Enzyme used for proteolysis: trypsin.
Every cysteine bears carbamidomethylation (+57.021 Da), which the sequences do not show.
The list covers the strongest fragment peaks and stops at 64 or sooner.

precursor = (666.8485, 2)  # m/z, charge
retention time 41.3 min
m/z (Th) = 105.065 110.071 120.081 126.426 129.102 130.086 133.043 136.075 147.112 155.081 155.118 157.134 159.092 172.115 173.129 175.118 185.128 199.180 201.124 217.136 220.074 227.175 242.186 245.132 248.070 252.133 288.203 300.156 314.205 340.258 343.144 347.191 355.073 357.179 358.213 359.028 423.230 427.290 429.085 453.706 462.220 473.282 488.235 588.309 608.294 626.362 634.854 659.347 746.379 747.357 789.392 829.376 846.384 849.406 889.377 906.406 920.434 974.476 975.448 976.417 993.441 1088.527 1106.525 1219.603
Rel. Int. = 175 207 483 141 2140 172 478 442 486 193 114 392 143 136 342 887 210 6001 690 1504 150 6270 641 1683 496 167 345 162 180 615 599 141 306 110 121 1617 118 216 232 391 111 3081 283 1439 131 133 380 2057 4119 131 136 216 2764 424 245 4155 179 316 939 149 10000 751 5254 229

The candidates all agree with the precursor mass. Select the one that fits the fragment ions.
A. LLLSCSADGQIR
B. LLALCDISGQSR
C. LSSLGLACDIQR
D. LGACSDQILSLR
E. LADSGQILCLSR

Answer: A, LLLSCSADGQIR.

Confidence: 0.99
What each peak is:
133.043 → imm. C(cam)
173.129 → int(LS-CO)
175.118 → y1
199.180 → a2
201.124 → int(LS)
220.074 → int(SC-CO)
227.175 → b2
248.070 → int(SC)
288.203 → y2
314.205 → int(LLS)
340.258 → b3
427.290 → b4
453.706 → y8++
473.282 → y4
588.309 → y5
659.347 → y6
746.379 → y7
889.377 → y8-NH3
906.406 → y8
976.417 → y9-NH3
993.441 → y9
1106.525 → y10
1219.603 → y11